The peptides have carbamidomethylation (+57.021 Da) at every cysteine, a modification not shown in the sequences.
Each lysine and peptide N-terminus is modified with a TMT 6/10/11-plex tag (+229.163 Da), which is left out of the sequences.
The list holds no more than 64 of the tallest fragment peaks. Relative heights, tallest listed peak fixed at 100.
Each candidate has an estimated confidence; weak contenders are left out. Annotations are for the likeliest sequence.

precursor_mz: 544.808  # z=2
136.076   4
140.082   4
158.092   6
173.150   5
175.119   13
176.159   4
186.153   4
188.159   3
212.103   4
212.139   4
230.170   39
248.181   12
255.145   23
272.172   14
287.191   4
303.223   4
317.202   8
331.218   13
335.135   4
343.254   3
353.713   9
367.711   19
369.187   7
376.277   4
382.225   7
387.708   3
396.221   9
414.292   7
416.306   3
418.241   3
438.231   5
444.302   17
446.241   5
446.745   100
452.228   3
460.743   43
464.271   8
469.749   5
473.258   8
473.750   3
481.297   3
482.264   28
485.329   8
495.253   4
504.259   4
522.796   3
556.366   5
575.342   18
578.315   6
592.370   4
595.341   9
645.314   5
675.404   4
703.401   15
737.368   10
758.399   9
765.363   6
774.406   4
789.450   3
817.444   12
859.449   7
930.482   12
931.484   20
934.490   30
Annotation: 175.12 is y(1) +R, 272.17 is y(2) +P, 645.31 is y(5) +MQN, 758.40 is y(6) +I, 331.22 is b(1) +T, 444.30 is b(2) +I, 575.34 is b(3) +M, 703.40 is b(4) +Q, 817.44 is b(5) +N, 158.09 is y(1)-NH3, 255.15 is y(2)-NH3, 369.19 is y(3)-NH3, 303.22 is a(1), 416.31 is a(2), 675.40 is a(4), 789.45 is a(5), 230.17 is intact tag
Candidate sequences: {"TIMQNPR": "99%"}
Modified residues: only the fixed ones | Elemental formula: C43[13C]4H82N13[15N]O13S | Intensity explained: 31% | Bonds covered: 6 of 6 | Protein: Small ribosomal subunit protein uS13 (RPS18, P62269) | Protein positions: 69-75 | Protein's organism: Homo sapiens

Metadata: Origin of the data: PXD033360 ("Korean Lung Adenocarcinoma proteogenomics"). The sample material stems from Homo sapiens. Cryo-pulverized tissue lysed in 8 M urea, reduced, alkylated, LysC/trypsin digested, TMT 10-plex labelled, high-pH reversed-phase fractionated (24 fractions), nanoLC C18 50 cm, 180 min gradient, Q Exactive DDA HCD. Sample conditions: material: lung tissue; clinical group: never-smoker lung adenocarcinoma without EGFR or ALK alteration; extract: tryptic peptides, high-pH reversed-phase fraction, global proteome; fraction: 1. Cleavage enzyme: trypsin. Mass spectrometer: Q Exactive. Fragmentation method: HCD.